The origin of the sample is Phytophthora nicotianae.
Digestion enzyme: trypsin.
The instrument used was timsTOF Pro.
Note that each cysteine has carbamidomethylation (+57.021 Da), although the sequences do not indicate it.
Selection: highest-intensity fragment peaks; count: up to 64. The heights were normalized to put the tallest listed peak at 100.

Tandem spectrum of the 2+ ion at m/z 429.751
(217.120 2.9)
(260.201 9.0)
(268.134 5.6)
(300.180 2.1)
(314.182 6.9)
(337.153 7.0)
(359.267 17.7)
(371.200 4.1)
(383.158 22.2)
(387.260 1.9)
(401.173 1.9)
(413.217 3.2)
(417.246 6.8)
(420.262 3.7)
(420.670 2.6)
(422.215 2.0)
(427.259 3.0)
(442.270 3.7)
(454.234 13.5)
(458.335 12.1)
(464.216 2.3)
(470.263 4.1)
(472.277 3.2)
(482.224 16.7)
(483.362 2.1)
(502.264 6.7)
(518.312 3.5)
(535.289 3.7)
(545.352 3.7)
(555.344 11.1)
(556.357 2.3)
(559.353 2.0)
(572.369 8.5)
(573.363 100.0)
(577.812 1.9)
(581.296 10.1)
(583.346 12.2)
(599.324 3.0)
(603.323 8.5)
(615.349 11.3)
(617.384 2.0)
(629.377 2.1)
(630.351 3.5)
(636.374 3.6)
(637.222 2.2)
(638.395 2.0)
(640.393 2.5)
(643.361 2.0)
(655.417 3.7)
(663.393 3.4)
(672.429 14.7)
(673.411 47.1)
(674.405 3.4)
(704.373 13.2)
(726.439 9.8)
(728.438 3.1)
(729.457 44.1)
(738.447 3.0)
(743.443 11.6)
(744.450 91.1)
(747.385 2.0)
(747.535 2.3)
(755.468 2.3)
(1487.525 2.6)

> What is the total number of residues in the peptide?
Residue count: 8.

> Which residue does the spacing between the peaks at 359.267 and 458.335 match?
They sit 99.068 apart, and that matches valine (V) (residue mass 99.068).

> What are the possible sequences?
EGVDVVIK
Posterior probability: 0.99
Alternatives: none close

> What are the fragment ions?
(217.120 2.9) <?>
(260.201 9.0) <y2+>
(268.134 5.6) <b3-H2O+>
(300.180 2.1) <?>
(314.182 6.9) <?>
(337.153 7.0) <?>
(359.267 17.7) <y3+>
(371.200 4.1) <?>
(383.158 22.2) <b4-H2O+>
(387.260 1.9) <?>
(401.173 1.9) <b4+>
(413.217 3.2) <?>
(417.246 6.8) <?>
(420.262 3.7) <?>
(420.670 2.6) <?>
(422.215 2.0) <?>
(427.259 3.0) <DVVI internal>
(442.270 3.7) <?>
(454.234 13.5) <?>
(458.335 12.1) <y4+>
(464.216 2.3) <?>
(470.263 4.1) <?>
(472.277 3.2) <?>
(482.224 16.7) <b5-H2O+>
(483.362 2.1) <?>
(502.264 6.7) <?>
(518.312 3.5) <?>
(535.289 3.7) <?>
(545.352 3.7) <?>
(555.344 11.1) <y5-H2O+>
(556.357 2.3) <?>
(559.353 2.0) <?>
(572.369 8.5) <?>
(573.363 100.0) <y5+>
(577.812 1.9) <?>
(581.296 10.1) <b6-H2O+>
(583.346 12.2) <?>
(599.324 3.0) <?>
(603.323 8.5) <?>
(615.349 11.3) <?>
(617.384 2.0) <?>
(629.377 2.1) <?>
(630.351 3.5) <?>
(636.374 3.6) <?>
(637.222 2.2) <?>
(638.395 2.0) <?>
(640.393 2.5) <?>
(643.361 2.0) <?>
(655.417 3.7) <?>
(663.393 3.4) <?>
(672.429 14.7) <y6+>
(673.411 47.1) <?>
(674.405 3.4) <?>
(704.373 13.2) <?>
(726.439 9.8) <?>
(728.438 3.1) <?>
(729.457 44.1) <y7+>
(738.447 3.0) <?>
(743.443 11.6) <?>
(744.450 91.1) <?>
(747.385 2.0) <?>
(747.535 2.3) <?>
(755.468 2.3) <?>
(1487.525 2.6) <?>

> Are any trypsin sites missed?
None present.

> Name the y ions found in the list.
y2, y3, y4, y5, y6 and y7.

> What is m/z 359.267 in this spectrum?
m/z 359.267 corresponds to y3+, i.e. the last 3 residues (VIK), charge 1+.

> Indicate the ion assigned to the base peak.
Peak m/z 573.363 -> y5+: the last 5 residues (DVVIK), charge 1+.